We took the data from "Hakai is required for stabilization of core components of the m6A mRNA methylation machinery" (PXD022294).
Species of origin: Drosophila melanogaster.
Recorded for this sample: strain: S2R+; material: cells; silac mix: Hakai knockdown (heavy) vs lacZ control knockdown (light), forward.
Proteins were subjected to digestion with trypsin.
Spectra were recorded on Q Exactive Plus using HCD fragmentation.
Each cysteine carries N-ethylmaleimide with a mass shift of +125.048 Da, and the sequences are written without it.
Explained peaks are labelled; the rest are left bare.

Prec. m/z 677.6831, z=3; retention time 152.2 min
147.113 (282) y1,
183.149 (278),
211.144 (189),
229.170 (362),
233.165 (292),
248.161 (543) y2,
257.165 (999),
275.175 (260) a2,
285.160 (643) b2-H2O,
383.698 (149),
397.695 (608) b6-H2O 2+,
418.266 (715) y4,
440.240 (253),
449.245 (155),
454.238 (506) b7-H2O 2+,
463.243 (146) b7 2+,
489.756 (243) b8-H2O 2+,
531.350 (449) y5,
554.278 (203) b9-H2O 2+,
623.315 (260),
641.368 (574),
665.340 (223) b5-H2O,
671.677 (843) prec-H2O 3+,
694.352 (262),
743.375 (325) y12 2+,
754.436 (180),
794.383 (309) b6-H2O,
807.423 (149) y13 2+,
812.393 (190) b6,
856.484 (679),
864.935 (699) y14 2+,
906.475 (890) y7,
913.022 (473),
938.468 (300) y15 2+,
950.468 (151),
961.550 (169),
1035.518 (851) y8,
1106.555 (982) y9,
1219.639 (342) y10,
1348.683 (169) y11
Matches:
* (ac)-LFDKHELAECFLGLTK, probability 85%
* another sequence or form, probability 15%
PTMs: acetylation on the N-terminus
Formula: C94H143N21O27S
Intensity explained: 67%